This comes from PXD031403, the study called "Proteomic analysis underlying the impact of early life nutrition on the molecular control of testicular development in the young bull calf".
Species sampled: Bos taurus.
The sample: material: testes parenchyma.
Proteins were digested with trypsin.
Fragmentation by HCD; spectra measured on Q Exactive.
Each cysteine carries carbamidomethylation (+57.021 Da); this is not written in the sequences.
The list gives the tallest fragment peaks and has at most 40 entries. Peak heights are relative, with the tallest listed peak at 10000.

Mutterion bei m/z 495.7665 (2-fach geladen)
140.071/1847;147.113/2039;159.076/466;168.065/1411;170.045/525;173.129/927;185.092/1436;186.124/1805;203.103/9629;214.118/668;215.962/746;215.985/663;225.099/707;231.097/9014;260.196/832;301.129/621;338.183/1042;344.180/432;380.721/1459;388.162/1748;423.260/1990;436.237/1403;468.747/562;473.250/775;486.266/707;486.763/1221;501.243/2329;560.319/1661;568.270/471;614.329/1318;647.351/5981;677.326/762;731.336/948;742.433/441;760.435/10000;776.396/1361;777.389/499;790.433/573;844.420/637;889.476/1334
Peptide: TEISHYLK - confident
Modified residues: none
Monoisotopic mass: 989.5182 Da
Explained intensity: 76%
Bonds covered: 7 of 7
Source protein: peptidylprolyl isomerase (FKBP7, F6RD06)
Protein positions: 168-175
Organism: Bos taurus
Neutral mass: 989.518 Da
Annotation:
m/z 147.11: y1
m/z 203.10: a2
m/z 225.10: int(SH)
m/z 231.10: b2
m/z 260.20: y2
m/z 301.13: int(HY)
m/z 338.18: int(ISH)
m/z 344.18: b3
m/z 380.72: y6++
m/z 388.16: int(SHY)
m/z 423.26: y3
m/z 436.24: y7-H2O++
m/z 486.76: parent-H2O++
m/z 501.24: int(ISHY)
m/z 560.32: y4
m/z 568.27: b5
m/z 647.35: y5
m/z 731.34: b6
m/z 760.44: y6
m/z 844.42: b7
m/z 889.48: y7